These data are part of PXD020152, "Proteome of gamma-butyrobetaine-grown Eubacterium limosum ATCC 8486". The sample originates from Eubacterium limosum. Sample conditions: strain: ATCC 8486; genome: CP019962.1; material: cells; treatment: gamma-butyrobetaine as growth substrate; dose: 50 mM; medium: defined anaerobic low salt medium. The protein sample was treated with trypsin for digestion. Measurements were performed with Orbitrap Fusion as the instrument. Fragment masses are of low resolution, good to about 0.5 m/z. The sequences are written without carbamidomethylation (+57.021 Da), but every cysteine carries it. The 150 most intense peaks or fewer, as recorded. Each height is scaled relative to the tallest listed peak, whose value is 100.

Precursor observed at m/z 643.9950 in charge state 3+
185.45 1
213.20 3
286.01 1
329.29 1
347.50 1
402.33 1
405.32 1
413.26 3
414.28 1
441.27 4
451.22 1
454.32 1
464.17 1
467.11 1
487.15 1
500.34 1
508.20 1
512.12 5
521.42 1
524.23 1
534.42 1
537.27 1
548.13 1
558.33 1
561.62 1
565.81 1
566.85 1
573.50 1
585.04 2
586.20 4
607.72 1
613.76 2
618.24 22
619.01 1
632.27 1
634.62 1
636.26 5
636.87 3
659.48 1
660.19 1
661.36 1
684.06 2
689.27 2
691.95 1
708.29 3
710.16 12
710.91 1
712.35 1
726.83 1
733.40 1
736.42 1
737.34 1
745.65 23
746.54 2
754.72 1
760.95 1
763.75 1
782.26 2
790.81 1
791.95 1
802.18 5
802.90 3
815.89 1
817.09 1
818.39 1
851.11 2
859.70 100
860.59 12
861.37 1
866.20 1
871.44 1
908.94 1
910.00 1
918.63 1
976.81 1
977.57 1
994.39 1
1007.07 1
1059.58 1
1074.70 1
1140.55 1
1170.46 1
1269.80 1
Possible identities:
1. LVDIAFTGVDHVDVAACK (99%)
Mods: only the fixed ones; Formula: C85H136N22O27S; Precursor error: -1.8 ppm; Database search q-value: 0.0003; Neutral mass: 1928.963 Da; Order taken from the database: L1-V2, G8-K18
Marked peaks: y16 2+ (859.70), y14 2+ (745.65), y13 2+ (710.16), b5 (512.12), y12 2+ (636.26), y15 2+ (802.18), b4 (441.27), y11 2+ (586.20), b2 (213.20), a4 (413.26)